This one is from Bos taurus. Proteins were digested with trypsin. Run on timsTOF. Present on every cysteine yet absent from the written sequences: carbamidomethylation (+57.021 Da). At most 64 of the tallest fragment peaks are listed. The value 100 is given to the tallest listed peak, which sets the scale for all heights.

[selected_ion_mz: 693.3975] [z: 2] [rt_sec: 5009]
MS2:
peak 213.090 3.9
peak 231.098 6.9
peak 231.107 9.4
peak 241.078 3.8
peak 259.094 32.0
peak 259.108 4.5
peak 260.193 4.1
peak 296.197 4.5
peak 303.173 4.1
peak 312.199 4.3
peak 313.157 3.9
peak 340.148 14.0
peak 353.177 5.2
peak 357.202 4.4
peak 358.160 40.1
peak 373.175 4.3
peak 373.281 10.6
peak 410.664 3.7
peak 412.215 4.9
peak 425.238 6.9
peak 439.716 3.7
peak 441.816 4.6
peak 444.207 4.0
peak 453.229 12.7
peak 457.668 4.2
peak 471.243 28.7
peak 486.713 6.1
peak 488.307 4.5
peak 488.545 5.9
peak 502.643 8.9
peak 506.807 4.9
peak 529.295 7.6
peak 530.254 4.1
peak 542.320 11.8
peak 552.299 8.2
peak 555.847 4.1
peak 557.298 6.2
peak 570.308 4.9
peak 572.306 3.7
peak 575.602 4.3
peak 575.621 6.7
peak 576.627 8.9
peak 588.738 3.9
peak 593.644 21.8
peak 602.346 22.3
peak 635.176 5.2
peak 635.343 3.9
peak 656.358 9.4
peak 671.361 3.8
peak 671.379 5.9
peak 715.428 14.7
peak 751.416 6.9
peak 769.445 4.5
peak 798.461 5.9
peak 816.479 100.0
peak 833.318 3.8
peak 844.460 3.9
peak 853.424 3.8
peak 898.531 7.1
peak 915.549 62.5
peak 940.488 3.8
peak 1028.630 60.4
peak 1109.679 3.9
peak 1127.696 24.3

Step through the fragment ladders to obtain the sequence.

The precursor, m/z 693.3975 with charge state 2+, has neutral mass 1384.780 Da.

Starting from water plus a proton (19.018), the y series reads from the C-terminus:
y2 260.193: +241.175 = possibly K + L/I
y3 373.281: +113.088 = L/I
y4 488.307: +115.026 = D
y5 602.346: +114.039 = N
y6 715.428: +113.082 = L/I
y7 816.479: +101.051 = T
y8 915.549: +99.070 = V
y9 1028.630: +113.081 = L/I
y10 1127.696: +99.066 = V
Beyond the last y ion, up to the whole peptide (MH+): 258.09 = maybe E + E

Series: b; read from: N-terminus; start: a proton (1.007):
b2 259.094: +258.087 = maybe E + E
b3 358.160: +99.066 = V
b4 471.243: +113.083 = L/I
b5 570.308: +99.065 = V
b6 671.361: +101.053 = T

Together the steps give [258.087 Da]VLVTLNDL[241.175 Da], with each open stretch written as its mass. L = Leu or Ile.

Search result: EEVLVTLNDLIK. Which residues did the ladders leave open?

258.087 = EE (calculated 258.085)
241.175 = IK (calculated 241.179)
Total: 1384.781 Da calculated, 1384.780 Da from the precursor.

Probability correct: 99%
Explained peaks:
y2: 260.193
y3: 373.281
y4: 488.307
y5: 602.346
y6: 715.428
y7: 816.479
y8: 915.549
y9: 1028.630
y10: 1127.696
b2: 259.094
b3: 358.160
b4: 471.243
b5: 570.308
b6: 671.361
y7-H2O: 798.461
y8-NH3: 898.531
y10-H2O: 1109.679
y10-NH3++: 555.847
b2-H2O: 241.078
b3-H2O: 340.148
b4-H2O: 453.229
b5-H2O: 552.299
a2: 231.098
TLND internal: 444.207